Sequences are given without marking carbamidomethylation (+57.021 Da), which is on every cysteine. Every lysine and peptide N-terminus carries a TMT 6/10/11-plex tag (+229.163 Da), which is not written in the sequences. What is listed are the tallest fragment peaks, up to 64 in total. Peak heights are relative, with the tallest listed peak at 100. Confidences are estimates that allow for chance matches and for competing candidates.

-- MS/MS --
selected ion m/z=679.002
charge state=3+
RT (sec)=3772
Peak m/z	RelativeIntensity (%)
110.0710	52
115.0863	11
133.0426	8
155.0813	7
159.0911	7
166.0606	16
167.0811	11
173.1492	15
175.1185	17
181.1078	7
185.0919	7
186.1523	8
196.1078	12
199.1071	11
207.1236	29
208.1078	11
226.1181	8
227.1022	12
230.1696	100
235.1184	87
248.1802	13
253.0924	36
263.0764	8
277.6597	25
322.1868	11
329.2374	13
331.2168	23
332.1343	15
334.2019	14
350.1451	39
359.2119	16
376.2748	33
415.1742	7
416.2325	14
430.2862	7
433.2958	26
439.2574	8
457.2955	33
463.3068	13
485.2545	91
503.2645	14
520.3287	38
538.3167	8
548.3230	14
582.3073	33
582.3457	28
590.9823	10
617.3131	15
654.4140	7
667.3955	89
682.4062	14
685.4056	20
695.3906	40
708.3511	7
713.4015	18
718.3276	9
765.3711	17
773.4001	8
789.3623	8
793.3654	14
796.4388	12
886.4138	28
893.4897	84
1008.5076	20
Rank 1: EGS[Phospho]PIPHDPEFGSK, probability 99%
Modifications: phosphorylation on S3; Chemical formula: C82[13C]8H138N19[15N]2O30P; Explained intensity: 63%; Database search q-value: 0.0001; From protein: Forkhead box protein K1 (FOXK1, P85037); Protein positions: 443-456; Protein's organism: Homo sapiens; Order taken from the database: S3-I5, P6-D8
Annotation: 376.2748: y1 +K; 463.3068: y2 +S; 520.3287: y3 +G; 667.3955: y4 +F; 334.2019: y4(2+); 796.4388: y5 +E; 893.4897: y6 +P; 359.2119: b1 +E; 416.2325: b2 +G; 793.3654: b5 +S[Phospho]PI; 485.2545: b3-H3PO4; 582.3073: b4-H3PO4; 695.3906: b5-H3PO4; 331.2168: a1; 765.3711: a5; 199.1071: int. PE-CO; 207.1236: int. PH-CO; 227.1022: int. PE; 235.1184: int. PH; 253.0924: int. HD; 350.1451: int. PHD; 110.0710: H immonium; 230.1696: tag ion

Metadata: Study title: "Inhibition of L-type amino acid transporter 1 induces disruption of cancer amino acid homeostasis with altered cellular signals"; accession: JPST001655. Sample species: Homo sapiens. Sample details: material: biliary tract cancer cells; strain: KKU-100; time: 15 min; extract: Fe(III)-IMAC phosphopeptide enrichment. Proteolysis was carried out with trypsin. The data come from Q Exactive.